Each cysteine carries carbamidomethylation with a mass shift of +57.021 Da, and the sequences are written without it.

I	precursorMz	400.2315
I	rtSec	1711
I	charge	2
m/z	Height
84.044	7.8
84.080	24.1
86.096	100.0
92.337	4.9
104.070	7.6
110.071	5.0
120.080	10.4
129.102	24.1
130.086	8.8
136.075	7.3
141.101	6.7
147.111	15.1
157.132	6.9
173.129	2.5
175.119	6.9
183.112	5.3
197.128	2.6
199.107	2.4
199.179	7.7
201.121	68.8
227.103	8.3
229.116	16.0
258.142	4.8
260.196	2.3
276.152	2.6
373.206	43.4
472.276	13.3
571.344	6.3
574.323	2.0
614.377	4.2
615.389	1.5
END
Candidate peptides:
* DLVVPEK, secure, 99%
Precursor mass error: -0.3 ppm | Intensity explained: 81% | Backbone bonds with an ion: 5 of 6 | Protein match: Mitotic spindle assembly checkpoint protein MAD2A (Mad2l1, Q9Z1B5) | Position in protein: 160-166 | Neutral mass: 798.448 Da | Residues whose order the peaks leave open: D1-L2
Assignments:
- immonium E-H2O, 84.04
- immonium K-NH3, 84.08
- immonium L/I, 86.10
- y1-H2O, 129.10
- y1-NH3, 130.09
- y1, 147.11
- VP internal, 197.13
- PE-CO internal, 199.11
- a2, 201.12
- PE internal, 227.10
- b2, 229.12
- y2-H2O, 258.14
- y2, 276.15
- y3, 373.21
- y4, 472.28
- y5, 571.34

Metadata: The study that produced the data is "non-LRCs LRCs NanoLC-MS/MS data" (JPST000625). Taxonomy: Mus musculus. Sample details: material: neural progenitor cells (CD133+CD24–), lateral ganglionic eminence; genotype: Tet-on H2B-GFP transgenic; treatment: doxycycline pulse at E9.5; time: embryonic day 17.5. The proteins were cleaved with trypsin. Which instrument? Q Exactive.